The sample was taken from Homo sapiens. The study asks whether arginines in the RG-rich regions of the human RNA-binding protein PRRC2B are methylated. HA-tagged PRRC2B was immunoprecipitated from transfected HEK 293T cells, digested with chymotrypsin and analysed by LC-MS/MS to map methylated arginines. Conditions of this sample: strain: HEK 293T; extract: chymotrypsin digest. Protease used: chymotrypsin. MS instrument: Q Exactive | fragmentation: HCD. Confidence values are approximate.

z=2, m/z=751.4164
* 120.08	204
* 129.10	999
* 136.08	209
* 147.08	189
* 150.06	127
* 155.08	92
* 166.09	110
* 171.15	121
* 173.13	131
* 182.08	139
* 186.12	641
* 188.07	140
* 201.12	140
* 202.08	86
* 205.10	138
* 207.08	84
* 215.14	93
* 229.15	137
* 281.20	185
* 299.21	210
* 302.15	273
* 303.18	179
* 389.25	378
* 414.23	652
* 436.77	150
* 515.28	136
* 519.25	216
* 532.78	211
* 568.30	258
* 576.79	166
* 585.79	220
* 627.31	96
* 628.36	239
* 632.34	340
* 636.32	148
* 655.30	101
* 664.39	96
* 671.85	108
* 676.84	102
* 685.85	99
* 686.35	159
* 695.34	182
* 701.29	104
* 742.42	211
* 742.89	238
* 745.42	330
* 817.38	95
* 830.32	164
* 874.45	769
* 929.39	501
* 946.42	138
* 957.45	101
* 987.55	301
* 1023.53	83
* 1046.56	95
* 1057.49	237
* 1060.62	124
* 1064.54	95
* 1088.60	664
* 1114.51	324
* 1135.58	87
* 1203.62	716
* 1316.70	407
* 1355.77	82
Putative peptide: GKIDTIEIITDRQ
Confidence: 0.99
Lower-ranked matches: -
Elemental formula: C64H112N18O23
Precursor error: +2.3 ppm
Intensity explained: 43%
Bonds covered: 10 of 12
Cleavage: one end was not made by the enzyme
What each peak is: 874.45 (y7) | 1203.62 (y10) | 1088.60 (y9) | 414.23 (b4) | 186.12 (b2) | 1316.70 (y11) | 632.34 (y5) | 745.42 (y6) | 987.55 (y8) | 519.25 (y4) | 742.42 (precursor-H2O++) | 299.21 (b3) | 147.08 (y1) | 281.20 (b3-H2O) | 303.18 (y2) | 515.28 (b5) | 215.14 (int TI) | 1355.77 (b12)